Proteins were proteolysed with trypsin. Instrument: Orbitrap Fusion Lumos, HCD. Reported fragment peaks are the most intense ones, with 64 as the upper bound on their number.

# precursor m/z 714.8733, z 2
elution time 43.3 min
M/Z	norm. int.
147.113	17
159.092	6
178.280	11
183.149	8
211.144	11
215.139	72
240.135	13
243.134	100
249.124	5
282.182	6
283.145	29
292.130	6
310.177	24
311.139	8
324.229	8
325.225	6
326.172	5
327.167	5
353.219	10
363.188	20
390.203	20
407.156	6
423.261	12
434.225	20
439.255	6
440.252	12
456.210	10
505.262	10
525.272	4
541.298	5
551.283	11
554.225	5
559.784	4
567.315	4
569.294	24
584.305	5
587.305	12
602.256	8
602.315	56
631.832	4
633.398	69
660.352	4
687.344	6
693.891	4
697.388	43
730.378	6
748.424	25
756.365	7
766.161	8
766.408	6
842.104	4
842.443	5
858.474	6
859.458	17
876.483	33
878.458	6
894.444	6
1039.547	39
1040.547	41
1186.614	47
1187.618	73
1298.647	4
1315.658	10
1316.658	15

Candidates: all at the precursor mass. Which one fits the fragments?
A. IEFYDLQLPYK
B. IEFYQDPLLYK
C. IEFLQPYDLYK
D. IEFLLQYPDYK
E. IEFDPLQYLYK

B, that is, IEFYQDPLLYK. Matches among the b and y ions: 8 for A, 11 for B, 8 for C, 7 for D and 8 for E.

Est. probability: 99%
Peak assignments: y1+ 147.113, y2+ 310.177, y3+ 423.261, y5+ 633.398, y6+ 748.424, y7+ 876.483, y8+ 1039.547, y9+ 1186.614, y10+ 1315.658, b2+ 243.134, b3+ 390.203, y7-H2O+ 858.474, y7-NH3+ 859.458, a2+ 215.139, internal PL-CO 183.149, internal PL 211.144, internal FY-CO 283.145, internal YQ 292.130, internal FY 311.139, internal PLL 324.229, internal DPL 326.172, internal YQD 407.156, internal DPLL 439.255, internal FYQD 554.225, y8+ isotope 1040.547, y10+ isotope 1316.658